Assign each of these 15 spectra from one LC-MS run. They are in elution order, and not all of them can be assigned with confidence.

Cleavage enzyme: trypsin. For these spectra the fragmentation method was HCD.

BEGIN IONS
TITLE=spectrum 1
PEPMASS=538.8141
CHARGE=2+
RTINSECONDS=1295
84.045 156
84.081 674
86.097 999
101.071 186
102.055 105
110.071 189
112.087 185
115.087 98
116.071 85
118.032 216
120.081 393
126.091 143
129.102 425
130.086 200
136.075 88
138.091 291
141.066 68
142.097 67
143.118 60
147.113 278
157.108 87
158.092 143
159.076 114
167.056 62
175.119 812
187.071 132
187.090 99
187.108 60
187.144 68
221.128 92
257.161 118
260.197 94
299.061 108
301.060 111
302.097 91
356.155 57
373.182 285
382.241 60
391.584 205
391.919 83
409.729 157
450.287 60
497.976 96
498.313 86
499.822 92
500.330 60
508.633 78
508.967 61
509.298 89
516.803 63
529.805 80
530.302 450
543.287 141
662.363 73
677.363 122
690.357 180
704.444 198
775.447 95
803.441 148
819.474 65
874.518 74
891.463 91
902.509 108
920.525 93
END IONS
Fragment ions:
- 175.119: y1
- 704.444: y5
- 819.474: y6
- 920.525: y7
- 373.182: b3
- 543.287: b4
- 690.357: b5
- 803.441: b6
- 902.509: b7
- 157.108: y1-18
- 158.092: y1-17
- 257.161: y2-17
- 356.155: b3-17
- 662.363: a5
- 775.447: a6
- 874.518: a7
- 529.805: precursor-18^2
- 530.302: precursor-17^2
- 86.097: imm. L/I
- 112.087: imm. R-17
- 120.081: imm. F
- 126.091: imm. K(ac)-17
- 143.118: imm. K(ac)
Interpretation: RTDK(ac)FIVR (confidence 90%)

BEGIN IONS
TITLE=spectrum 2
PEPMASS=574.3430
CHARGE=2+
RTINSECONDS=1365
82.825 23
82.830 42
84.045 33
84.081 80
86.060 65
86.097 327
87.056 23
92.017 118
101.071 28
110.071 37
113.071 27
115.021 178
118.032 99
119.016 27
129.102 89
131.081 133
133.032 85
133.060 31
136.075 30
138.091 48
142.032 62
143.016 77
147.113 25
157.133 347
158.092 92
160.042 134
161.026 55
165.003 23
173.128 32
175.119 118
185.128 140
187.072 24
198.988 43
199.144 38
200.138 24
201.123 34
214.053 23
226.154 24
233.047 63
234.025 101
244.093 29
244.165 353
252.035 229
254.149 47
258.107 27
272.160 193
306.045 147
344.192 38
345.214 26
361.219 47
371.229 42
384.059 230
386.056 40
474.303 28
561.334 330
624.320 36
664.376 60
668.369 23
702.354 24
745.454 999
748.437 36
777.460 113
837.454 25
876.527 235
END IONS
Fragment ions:
- 147.113: y1
- 345.214: y3
- 664.376: y5
- 777.460: y6
- 876.527: y7
- 272.160: b2
- 371.229: b3
- 129.102: y1-18
- 254.149: b2-18
- 131.081: a1
- 244.165: a2
- 84.081: imm. K-17
- 86.097: imm. L/I
- 136.075: imm. Y
Interpretation: (cam)-TLVLYRPTK (confidence 40%) / (cam)-TLVLYRTPK (confidence 5%)
These differ by one swap of neighbours.

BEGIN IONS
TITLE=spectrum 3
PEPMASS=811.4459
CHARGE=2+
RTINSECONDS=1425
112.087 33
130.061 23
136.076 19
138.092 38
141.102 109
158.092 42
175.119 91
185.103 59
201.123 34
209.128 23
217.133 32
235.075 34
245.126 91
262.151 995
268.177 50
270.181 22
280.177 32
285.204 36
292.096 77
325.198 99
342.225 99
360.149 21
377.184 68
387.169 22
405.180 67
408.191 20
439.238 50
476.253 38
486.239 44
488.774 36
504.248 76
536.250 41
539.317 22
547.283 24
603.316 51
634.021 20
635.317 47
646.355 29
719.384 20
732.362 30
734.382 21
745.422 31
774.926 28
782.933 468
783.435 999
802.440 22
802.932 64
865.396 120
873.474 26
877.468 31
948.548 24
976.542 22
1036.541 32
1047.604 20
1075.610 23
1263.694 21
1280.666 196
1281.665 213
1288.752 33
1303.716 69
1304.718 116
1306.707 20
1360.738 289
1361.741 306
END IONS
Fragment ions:
- 175.119: y1
- 262.151: y2
- 547.283: y5
- 646.355: y6
- 745.422: y7
- 873.474: y8
- 1036.541: y9
- 1280.666: y11
- 342.225: b2
- 877.468: b6
- 439.238: b6^2
- 976.542: b7
- 488.774: b7^2
- 1075.610: b8
- 1360.738: b11
- 158.092: y1-17
- 245.126: y2-17
- 360.149: y3-17
- 325.198: b2-17
- 948.548: a7
- 1047.604: a8
- 802.440: precursor-18^2
- 802.932: precursor-17^2
- 270.181: internal VVA
- 408.191: internal PFY
- 536.250: internal PFYQ
- 635.317: internal PFYQV
- 112.087: imm. R-17
- 136.076: imm. Y
- 1281.665: y11+i
- 1361.741: b11+i
Interpretation: (cam)-KRPFYQVVVADSR (confidence 50%) / K(cam)RPFYQVVVADSR (confidence 25%)
Localization is not certain.

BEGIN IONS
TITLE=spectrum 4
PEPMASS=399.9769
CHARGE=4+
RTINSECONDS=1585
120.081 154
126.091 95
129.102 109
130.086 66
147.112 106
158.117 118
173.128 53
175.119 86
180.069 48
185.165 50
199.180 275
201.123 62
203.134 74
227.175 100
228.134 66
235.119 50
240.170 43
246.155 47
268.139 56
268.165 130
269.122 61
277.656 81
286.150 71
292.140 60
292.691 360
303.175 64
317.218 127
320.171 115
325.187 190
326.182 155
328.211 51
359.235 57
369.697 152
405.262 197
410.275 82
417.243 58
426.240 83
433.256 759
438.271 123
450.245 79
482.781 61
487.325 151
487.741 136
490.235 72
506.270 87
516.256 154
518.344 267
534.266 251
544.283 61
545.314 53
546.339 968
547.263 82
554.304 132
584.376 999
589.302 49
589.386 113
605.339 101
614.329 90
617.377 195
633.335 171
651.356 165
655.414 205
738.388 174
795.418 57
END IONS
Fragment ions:
- 147.112: y1
- 554.304: y4
- 277.656: y4^2
- 651.356: y5
- 326.182: y5^2
- 738.388: y6
- 369.697: y6^2
- 426.240: y7^2
- 482.781: y8^2
- 286.150: b2
- 534.266: b4
- 633.335: b5
- 129.102: y1-18
- 130.086: y1-17
- 268.139: b2-18
- 269.122: b2-17
- 516.256: b4-18
- 506.270: a4
- 605.339: a5
- 120.081: imm. F
Interpretation: ERFTVLISPH(cam)VNK (confidence 55%)

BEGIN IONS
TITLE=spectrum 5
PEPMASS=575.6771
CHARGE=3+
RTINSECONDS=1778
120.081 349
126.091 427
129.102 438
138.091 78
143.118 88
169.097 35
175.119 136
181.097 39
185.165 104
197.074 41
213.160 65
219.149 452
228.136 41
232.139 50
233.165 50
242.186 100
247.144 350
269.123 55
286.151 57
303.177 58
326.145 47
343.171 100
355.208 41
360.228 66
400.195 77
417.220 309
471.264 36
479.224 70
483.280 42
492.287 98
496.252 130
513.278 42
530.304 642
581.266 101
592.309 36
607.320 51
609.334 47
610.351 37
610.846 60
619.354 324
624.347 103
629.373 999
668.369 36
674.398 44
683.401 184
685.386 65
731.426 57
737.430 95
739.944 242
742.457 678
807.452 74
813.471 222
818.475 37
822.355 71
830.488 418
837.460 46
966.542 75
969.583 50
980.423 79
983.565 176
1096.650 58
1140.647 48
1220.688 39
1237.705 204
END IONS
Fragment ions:
- 175.119: y1
- 303.177: y2
- 417.220: y3
- 530.304: y4
- 629.373: y5
- 742.457: y6
- 969.583: y8
- 1140.647: y10
- 1237.705: y11
- 619.354: y11^2
- 683.401: y12^2
- 739.944: y13^2
- 247.144: b2
- 360.228: b3
- 983.565: b9
- 492.287: b9^2
- 1096.650: b10
- 286.151: y2-17
- 400.195: y3-17
- 513.278: y4-17
- 610.846: y11-17^2
- 731.426: y13-17^2
- 966.542: b9-17
- 483.280: b9-18^2
- 219.149: a2
- 185.165: internal IV-28
- 213.160: internal IV
- 228.136: internal GK(ac)
- 242.186: internal IK
- 269.123: internal PGN
- 326.145: internal PGNG
- 496.252: internal PGNGK(ac)
- 609.334: internal PGNGK(ac)I
- 120.081: imm. F
- 126.091: imm. K(ac)-17
- 143.118: imm. K(ac)
Interpretation: VFIKPGNGK(ac)IVINQR (confidence 85%)

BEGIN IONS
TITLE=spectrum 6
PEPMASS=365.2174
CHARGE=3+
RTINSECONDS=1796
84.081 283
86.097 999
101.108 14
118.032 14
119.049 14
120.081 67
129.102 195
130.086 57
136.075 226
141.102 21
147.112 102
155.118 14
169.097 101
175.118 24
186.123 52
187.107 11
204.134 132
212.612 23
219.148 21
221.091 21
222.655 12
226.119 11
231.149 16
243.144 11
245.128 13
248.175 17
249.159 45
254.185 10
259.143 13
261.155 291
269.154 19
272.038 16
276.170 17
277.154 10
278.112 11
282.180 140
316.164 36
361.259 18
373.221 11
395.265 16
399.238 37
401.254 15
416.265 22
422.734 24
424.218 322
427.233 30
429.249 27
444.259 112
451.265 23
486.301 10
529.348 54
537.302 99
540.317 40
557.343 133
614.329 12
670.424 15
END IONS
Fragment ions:
- 147.112: y1
- 204.134: y2
- 261.155: y3
- 424.218: y4
- 212.612: y4^2
- 537.302: y5
- 269.154: y5^2
- 276.170: b2
- 373.221: b3
- 444.259: b4
- 557.343: b5
- 670.424: b6
- 129.102: y1-18
- 130.086: y1-17
- 186.123: y2-18
- 187.107: y2-17
- 243.144: y3-18
- 259.143: b2-17
- 427.233: b4-17
- 540.317: b5-17
- 101.108: a1
- 248.175: a2
- 416.265: a4
- 529.348: a5
- 141.102: internal PA-28
- 169.097: internal PA
- 221.091: internal YG
- 245.128: internal FP
- 249.159: internal IY-28
- 277.154: internal IY
- 278.112: internal YGG
- 282.180: internal PAI
- 316.164: internal FPA
- 395.265: internal PAII
- 429.249: internal FPAI
- 84.081: imm. K-17
- 86.097: imm. L/I
- 120.081: imm. F
- 136.075: imm. Y
Interpretation: KFPAIIYGGK (confidence 99%)

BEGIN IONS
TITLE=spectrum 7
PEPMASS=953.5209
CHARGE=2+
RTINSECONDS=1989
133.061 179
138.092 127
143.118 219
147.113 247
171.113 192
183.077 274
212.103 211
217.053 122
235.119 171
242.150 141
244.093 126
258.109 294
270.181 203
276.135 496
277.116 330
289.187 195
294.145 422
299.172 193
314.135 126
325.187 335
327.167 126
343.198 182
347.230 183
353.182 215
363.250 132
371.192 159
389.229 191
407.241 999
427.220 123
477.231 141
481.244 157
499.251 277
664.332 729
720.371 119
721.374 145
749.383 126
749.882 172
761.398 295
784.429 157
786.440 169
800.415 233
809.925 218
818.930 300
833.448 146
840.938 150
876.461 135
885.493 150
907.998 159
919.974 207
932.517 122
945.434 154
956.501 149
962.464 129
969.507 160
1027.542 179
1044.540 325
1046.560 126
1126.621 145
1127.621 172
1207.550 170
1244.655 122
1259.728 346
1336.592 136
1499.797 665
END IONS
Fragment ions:
- 147.113: y1
- 347.230: y3
- 761.398: y7
- 1499.797: y14
- 818.930: y15^2
- 270.181: b2
- 407.241: b3
- 720.371: b6
- 833.448: b7
- 932.517: b8
- 1046.560: b9
- 956.501: y9-18
- 809.925: y15-18^2
- 389.229: b3-18
- 1127.621: b10-18
- 314.135: internal PSE
- 427.220: internal PSEI
- 143.118: imm. K(ac)
Interpretation: VK(ac)HPSEIVNVGDEITVK (confidence 85%)

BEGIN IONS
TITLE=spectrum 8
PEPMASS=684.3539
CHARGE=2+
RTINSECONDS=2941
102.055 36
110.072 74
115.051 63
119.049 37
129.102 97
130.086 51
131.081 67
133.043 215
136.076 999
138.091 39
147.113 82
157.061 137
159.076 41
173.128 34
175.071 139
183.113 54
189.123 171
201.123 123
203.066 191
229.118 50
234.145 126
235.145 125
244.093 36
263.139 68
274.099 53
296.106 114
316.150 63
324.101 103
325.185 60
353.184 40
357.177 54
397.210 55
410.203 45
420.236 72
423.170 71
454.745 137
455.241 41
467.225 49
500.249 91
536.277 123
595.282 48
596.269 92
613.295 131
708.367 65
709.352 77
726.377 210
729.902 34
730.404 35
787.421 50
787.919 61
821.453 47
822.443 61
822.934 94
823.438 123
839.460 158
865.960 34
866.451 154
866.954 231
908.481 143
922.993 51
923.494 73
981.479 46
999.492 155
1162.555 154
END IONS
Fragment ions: none made
Interpretation: none found

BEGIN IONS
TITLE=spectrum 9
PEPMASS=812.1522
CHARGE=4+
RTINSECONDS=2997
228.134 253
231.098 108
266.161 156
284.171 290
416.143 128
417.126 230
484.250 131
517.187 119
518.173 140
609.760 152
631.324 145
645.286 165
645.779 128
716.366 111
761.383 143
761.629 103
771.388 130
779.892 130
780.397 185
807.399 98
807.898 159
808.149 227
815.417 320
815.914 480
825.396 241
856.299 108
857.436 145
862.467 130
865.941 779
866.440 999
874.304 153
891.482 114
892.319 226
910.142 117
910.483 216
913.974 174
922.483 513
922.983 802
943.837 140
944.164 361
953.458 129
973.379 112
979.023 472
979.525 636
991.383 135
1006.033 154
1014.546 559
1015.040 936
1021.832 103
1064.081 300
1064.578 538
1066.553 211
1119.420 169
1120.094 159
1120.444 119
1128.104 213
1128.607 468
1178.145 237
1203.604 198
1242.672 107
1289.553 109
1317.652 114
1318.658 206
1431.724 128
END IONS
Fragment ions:
- 284.171: y2
- 484.250: y4
- 631.324: y5
- 825.396: y7
- 953.458: y8
- 1066.553: y9
- 1203.604: y10
- 1317.652: y11
- 779.892: y13^2
- 815.417: y14^2
- 865.941: y15^2
- 922.483: y16^2
- 979.023: y17^2
- 1014.546: y18^2
- 1064.081: y19^2
- 1128.104: y20^2
- 910.142: y25^3
- 943.837: y26^3
- 417.126: b4
- 518.173: b5
- 892.319: b9
- 991.383: b10
- 1289.553: b13
- 266.161: y2-18
- 807.399: y7-18
- 771.388: y13-17^2
- 857.436: y15-17^2
- 913.974: y16-17^2
- 1006.033: y18-17^2
- 874.304: b9-18
- 973.379: b10-18
- 807.898: precursor-17^4
- 228.134: internal VQ
- 231.098: internal TE
- 780.397: y13^2+i
- 808.149: precursor-17^4+i
- 815.914: y14^2+i
- 866.440: y15^2+i
- 910.483: y25^3+i
- 922.983: y16^2+i
- 944.164: y26^3+i
- 979.525: y17^2+i
- 1015.040: y18^2+i
- 1064.578: y19^2+i
- 1128.607: y20^2+i
Interpretation: DAN(deam)DTGSTEVQVALLTAQINHLQGHFAEHK (confidence 90%)

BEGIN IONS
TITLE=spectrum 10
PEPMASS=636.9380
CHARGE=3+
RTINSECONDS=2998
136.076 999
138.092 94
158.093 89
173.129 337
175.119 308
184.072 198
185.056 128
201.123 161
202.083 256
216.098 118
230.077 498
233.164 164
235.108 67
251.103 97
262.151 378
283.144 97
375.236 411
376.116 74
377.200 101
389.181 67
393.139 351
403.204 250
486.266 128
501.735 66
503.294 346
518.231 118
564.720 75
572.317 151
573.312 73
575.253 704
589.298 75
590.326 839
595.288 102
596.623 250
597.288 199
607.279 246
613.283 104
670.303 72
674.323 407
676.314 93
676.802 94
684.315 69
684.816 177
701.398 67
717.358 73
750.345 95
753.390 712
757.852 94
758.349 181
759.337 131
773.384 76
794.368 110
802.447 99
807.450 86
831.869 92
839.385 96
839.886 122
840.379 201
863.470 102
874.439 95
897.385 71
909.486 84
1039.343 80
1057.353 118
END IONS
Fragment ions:
- 175.119: y1
- 262.151: y2
- 375.236: y3
- 503.294: y4
- 590.326: y5
- 753.390: y6
- 377.200: y6^2
- 909.486: y8
- 230.077: b2
- 393.139: b3
- 1057.353: b9
- 158.093: y1-17
- 486.266: y4-17
- 572.317: y5-18
- 376.116: b3-17
- 1039.343: b9-18
- 202.083: a2
- 173.129: internal IS-28
- 201.123: internal IS
- 216.098: internal SQ
- 235.108: internal FS
- 251.103: internal YS
- 136.076: imm. Y
Interpretation: NDYFSDFSGVYSQISR + an aluminium ion in place of three protons (+23.958 Da) (site open) (confidence 90%)

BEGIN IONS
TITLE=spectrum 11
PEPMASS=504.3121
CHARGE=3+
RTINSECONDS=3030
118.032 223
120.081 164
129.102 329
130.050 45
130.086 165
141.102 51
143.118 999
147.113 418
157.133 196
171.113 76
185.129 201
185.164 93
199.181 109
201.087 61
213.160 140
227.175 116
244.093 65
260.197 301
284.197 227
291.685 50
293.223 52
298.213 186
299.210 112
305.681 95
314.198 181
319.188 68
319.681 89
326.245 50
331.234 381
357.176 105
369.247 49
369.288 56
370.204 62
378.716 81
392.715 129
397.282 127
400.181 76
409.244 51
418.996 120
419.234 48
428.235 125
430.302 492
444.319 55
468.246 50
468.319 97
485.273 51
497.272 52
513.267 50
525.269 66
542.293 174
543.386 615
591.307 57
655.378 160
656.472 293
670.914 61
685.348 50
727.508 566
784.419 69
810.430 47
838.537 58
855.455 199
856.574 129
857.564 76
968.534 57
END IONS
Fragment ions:
- 147.113: y1
- 260.197: y2
- 331.234: y3
- 430.302: y4
- 543.386: y5
- 656.472: y6
- 727.508: y7
- 670.914: y12^2
- 171.113: b1
- 299.210: b2
- 542.293: b4
- 655.378: b5
- 784.419: b6
- 392.715: b6^2
- 855.455: b7
- 428.235: b7^2
- 968.534: b8
- 129.102: y1-18
- 130.086: y1-17
- 838.537: y8-18
- 141.102: b2-18^2
- 525.269: b4-17
- 319.188: b5-18^2
- 319.681: b5-17^2
- 143.118: a1
- 157.133: internal AL-28
- 185.129: internal AL
- 185.164: internal LV-28
- 199.181: internal LL-28
- 201.087: internal EA
- 213.160: internal LV
- 227.175: internal LL
- 244.093: internal EN
- 284.197: internal LVA
- 298.213: internal ALL
- 326.245: internal LLV
- 357.176: internal ENL
- 397.282: internal ALLV
- 485.273: internal KENL
Interpretation: (cam)-LKENLEALLVALK (confidence 75%) / LK(cam)ENLEALLVALK (confidence 5%)
Localization is not certain.

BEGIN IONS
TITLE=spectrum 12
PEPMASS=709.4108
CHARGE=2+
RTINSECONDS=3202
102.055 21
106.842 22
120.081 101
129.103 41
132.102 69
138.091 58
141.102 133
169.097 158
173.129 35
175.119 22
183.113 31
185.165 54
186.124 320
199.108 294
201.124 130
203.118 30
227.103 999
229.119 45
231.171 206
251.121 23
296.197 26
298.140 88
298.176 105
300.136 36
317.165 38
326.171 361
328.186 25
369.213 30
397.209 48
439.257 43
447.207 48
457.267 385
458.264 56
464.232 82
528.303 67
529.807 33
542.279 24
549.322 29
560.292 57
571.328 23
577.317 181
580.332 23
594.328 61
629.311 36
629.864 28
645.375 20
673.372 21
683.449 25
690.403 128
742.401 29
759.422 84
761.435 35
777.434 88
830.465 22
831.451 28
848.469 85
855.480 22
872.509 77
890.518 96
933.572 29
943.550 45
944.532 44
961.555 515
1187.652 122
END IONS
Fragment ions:
- 132.102: y1
- 231.171: y2
- 457.267: y4
- 528.303: y5
- 464.232: b3
- 577.317: b4
- 690.403: b5
- 777.434: b6
- 890.518: b7
- 961.555: b8
- 529.807: b9^2
- 1187.652: b10
- 594.328: b10^2
- 439.257: y4-18
- 447.207: b3-17
- 560.292: b4-17
- 673.372: b5-17
- 759.422: b6-18
- 872.509: b7-18
- 943.550: b8-18
- 944.532: b8-17
- 549.322: a4
- 141.102: internal AP-28
- 169.097: internal AP
- 173.129: internal IS-28
- 183.113: internal IS-18
- 199.108: internal PE-28
- 201.124: internal IS
- 227.103: internal PE
- 229.119: internal EV
- 298.140: internal APE
- 326.171: internal PEV
- 369.213: internal SLAP
- 397.209: internal APEV
- 102.055: imm. E
- 120.081: imm. F
Interpretation: (cam)-FMKIISLAPEVL (confidence 45%) / FMK(cam)IISLAPEVL (confidence 20%)
Localization is not certain.

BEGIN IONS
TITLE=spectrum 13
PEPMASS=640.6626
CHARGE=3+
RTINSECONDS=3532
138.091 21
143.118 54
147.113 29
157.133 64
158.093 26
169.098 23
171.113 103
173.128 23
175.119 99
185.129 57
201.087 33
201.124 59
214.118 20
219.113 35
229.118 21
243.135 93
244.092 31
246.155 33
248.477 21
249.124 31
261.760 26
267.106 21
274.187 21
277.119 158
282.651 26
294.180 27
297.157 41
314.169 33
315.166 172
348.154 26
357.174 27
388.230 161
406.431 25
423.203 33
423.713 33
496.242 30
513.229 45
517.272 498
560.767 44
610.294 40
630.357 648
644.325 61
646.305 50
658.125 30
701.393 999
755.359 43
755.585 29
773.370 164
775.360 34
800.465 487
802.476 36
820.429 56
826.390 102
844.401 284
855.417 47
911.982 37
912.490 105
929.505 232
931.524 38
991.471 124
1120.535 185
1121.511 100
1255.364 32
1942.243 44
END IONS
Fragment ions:
- 175.119: y1
- 274.187: y2
- 388.230: y3
- 517.272: y4
- 630.357: y5
- 701.393: y6
- 800.465: y7
- 929.505: y8
- 315.166: b3
- 644.325: b6
- 773.370: b7
- 844.401: b8
- 991.471: b9
- 496.242: b9^2
- 560.767: b10^2
- 610.294: b11^2
- 158.093: y1-17
- 297.157: b3-18
- 513.229: b5-18
- 755.359: b7-18
- 826.390: b8-18
- 157.133: internal AL-28
- 171.113: internal VA
- 185.129: internal AL
- 201.087: internal EA
- 201.124: internal EV-28
- 214.118: internal NV
- 219.113: internal AF
- 229.118: internal EV
- 243.135: internal EL
- 244.092: internal EN
- 249.124: internal FE-28
- 277.119: internal FE
- 314.169: internal LEA
- 348.154: internal EAF
- 357.174: internal LEN
- 143.118: imm. K(ac)
Interpretation: SGK(ac)SELEAFEVALENVR (confidence 90%) / (ac)-SGKSELEAFEVALENVR (confidence 10%)
Localization is not certain.

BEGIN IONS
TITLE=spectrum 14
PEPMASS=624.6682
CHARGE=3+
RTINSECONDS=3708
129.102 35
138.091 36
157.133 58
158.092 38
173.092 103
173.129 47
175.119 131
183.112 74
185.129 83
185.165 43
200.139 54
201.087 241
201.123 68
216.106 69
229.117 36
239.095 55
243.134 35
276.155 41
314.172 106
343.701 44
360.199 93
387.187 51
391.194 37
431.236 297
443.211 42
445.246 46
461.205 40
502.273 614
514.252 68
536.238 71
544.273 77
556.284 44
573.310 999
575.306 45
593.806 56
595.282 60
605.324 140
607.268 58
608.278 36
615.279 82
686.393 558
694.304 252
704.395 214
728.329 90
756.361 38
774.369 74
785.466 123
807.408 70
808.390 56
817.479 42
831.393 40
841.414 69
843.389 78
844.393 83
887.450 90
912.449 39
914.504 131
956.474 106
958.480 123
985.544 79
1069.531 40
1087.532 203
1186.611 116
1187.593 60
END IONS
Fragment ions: none made
Interpretation: unidentified

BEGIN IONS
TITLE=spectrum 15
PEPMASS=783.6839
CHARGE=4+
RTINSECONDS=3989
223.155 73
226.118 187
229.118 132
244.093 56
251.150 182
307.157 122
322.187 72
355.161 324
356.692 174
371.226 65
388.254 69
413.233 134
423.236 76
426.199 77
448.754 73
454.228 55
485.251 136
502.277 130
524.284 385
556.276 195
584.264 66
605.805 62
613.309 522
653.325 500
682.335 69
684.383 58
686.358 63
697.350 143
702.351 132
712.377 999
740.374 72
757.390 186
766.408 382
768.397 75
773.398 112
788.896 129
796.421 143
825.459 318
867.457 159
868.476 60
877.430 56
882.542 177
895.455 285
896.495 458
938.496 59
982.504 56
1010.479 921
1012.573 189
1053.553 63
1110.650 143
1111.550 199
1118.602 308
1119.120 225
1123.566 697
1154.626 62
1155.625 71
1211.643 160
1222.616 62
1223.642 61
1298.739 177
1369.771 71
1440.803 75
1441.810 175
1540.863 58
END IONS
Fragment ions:
- 388.254: y3
- 882.542: y8
- 1110.650: y10
- 1298.739: y12
- 1369.771: y13
- 1440.803: y14
- 1118.602: y22^2
- 251.150: b2
- 485.251: b4
- 613.309: b5
- 307.157: b5^2
- 712.377: b6
- 356.692: b6^2
- 825.459: b7
- 413.233: b7^2
- 896.495: b8
- 448.754: b8^2
- 740.374: b14^2
- 371.226: y3-17
- 682.335: b13-17^2
- 223.155: a2
- 684.383: a6
- 584.264: internal PNGSEV
Interpretation: HIYAQVIAPNGSEVLVAASTVEKAIAE(-h2o)QLK (confidence 35%)